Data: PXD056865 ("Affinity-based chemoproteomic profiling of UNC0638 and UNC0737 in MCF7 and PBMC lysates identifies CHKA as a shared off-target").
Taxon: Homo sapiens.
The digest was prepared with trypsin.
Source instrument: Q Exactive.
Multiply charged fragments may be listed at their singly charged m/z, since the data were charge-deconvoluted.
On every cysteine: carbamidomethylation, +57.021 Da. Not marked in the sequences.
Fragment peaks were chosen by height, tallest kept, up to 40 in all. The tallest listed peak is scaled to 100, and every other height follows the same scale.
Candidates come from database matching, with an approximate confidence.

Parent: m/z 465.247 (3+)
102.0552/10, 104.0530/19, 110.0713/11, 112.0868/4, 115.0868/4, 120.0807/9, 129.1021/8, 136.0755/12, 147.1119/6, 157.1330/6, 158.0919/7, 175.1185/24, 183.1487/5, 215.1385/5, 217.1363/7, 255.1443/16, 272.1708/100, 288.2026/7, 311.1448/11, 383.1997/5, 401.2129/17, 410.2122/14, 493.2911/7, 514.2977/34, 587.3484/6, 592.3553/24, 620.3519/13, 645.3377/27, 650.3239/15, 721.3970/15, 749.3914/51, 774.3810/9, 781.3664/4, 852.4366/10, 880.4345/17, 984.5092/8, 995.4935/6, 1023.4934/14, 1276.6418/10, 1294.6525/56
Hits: {"VN[Ammonia-loss]GRPLEMIEPR": 0.70}
Neutral mass: 1392.719 Da
Peaks accounted for: imm E = 102.0552 | imm M = 104.0530 | imm R-NH3 = 112.0868 | y1-NH3 = 158.0919 | y1 = 175.1185 | y2-NH3 = 255.1443 | y2 = 272.1708 | int(N[Ammonia-loss]GR) = 311.1448 | y3-H2O = 383.1997 | y3 = 401.2129 | b4 = 410.2122 | y4 = 514.2977 | a6 = 592.3553 | b6 = 620.3519 | y5 = 645.3377 | a7 = 721.3970 | b7 = 749.3914 | y6 = 774.3810 | a8 = 852.4366 | b8 = 880.4345 | y8 = 984.5092 | y11-H2O = 1276.6418 | y11 = 1294.6525